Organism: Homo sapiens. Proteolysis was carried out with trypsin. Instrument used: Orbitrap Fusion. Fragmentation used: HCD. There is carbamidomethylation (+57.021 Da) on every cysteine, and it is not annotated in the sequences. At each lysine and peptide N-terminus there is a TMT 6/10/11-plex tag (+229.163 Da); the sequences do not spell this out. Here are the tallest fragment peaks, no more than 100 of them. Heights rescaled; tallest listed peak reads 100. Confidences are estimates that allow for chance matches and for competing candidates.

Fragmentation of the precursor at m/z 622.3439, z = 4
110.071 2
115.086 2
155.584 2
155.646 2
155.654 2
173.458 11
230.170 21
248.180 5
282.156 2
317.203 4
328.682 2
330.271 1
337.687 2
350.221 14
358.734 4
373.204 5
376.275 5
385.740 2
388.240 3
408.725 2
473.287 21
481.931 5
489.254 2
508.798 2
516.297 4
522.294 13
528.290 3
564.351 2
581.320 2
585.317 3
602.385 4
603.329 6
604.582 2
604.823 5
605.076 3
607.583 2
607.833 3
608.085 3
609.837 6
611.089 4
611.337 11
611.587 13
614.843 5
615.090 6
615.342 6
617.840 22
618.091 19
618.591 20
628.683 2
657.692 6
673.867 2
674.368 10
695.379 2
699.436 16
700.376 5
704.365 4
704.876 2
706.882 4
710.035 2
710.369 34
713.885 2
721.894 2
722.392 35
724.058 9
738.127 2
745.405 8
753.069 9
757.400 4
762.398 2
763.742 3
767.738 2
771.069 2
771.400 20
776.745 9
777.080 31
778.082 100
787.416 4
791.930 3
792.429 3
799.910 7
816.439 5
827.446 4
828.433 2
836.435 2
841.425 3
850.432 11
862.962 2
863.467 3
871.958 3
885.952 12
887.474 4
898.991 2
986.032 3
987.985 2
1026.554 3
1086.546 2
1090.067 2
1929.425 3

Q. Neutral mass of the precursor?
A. From (m/z − 1.00728) × 4 we get 2485.346 Da.

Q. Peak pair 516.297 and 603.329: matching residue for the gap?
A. It works out to 87.032, which fits serine (S) (residue mass 87.032).

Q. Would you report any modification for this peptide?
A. No, none.

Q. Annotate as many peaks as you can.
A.
230.17 intact tag
317.20 b1
350.22 y4-NH3++
358.73 y4++
376.28 y1
385.74 y5-NH3++
388.24 b2
473.29 y7++
481.93 y12+++
516.30 b3
522.29 b9++
581.32 y9++
585.32 b4-H2O
602.39 y3-NH3
603.33 b4
609.84 y10++
617.84 parent-H2O++++
618.09 parent-NH3++++
628.68 y17+++
657.69 y18+++
673.87 y11++
674.37 b5
699.44 y4-NH3
700.38 y19+++
704.37 b20+++
706.88 b13++
713.89 y12-NH3++
722.39 y12++
724.06 y20+++
745.41 b6
762.40 b14-H2O++
771.40 b14++
791.93 y13-NH3++
792.43 y13-NH3++ 13C
799.91 b15++
816.44 b7
827.45 y14-NH3++
841.43 b16-H2O++
850.43 b16++
862.96 y15-NH3++
863.47 y15-NH3++ 13C
885.95 b17++
887.47 b8
986.03 y18++
1026.55 b9-NH3

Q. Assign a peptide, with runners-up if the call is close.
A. SAQSAAAARPQGSEGTAPSRK
Assignment confidence: very high

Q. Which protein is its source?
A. Isoform 24 of CKLF-like MARVEL transmembrane domain-containing protein 1 (CMTM1, Q8IZ96-17), residues 60 to 80.

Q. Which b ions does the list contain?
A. b1, b2, b3, b4, b5, b6, b7, b8, b9, b13, b14, b15, b16, b17 and b20.

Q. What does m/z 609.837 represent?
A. m/z 609.837 is due to y10++, that is, the last 10 residues (GSEGTAPSRK), charge 2+.

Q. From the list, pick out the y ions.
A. y1, y4, y7, y9, y10, y11, y12, y17, y18, y19 and y20.